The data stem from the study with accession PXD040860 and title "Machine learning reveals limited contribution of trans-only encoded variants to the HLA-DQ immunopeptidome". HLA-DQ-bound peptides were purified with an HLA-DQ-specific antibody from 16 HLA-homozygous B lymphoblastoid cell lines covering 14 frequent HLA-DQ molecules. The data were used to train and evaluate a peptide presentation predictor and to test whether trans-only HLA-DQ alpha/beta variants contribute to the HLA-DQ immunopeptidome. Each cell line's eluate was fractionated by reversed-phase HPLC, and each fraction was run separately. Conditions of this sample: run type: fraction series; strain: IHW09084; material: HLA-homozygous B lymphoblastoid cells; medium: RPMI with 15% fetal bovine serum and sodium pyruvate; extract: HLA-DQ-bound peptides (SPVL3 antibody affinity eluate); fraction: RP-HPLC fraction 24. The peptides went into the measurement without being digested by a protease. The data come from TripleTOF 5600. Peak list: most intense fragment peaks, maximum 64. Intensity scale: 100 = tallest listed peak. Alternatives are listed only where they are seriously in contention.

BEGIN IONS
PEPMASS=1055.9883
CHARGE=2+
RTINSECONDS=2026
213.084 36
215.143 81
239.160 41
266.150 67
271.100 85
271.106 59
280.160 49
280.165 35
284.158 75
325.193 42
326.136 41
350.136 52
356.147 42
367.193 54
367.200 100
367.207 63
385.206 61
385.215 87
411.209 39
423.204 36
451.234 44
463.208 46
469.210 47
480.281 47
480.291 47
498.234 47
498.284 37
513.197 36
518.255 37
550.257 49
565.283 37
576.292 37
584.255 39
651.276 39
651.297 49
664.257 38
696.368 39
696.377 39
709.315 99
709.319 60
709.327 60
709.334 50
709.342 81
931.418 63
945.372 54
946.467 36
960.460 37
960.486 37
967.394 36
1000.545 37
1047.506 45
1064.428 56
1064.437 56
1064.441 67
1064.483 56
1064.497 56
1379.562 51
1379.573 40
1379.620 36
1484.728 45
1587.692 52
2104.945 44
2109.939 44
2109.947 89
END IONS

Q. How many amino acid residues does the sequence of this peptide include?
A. Number of residues: 18.

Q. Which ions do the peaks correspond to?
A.
| m/z | ion |
|---|---|
| 367.200 | b4-H2O |
| 284.158 | b3 |
| 266.150 | b3-H2O |
| 385.206 | b4 |
| 709.327 | y6 |
| 271.106 | y2 |
| 1064.483 | y9 |
| 498.234 | y4 |
| 480.281 | b5-H2O |
| 1047.506 | b9 |
| 1379.573 | y11 |
| 498.284 | b5 |
| 967.394 | y8 |

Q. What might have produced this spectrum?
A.
- SPVTLSFWEPEEPNNIHD | very high

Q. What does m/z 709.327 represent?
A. You are looking at y6 at m/z 709.327, which corresponds to the last 6 residues (PNNIHD), charge 1+.

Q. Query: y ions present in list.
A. y2, y4, y6, y8, y9 and y11.

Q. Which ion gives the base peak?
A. m/z 367.200 corresponds to b4-H2O, i.e. the first 4 residues (SPVT), charge 1+ after loss of water.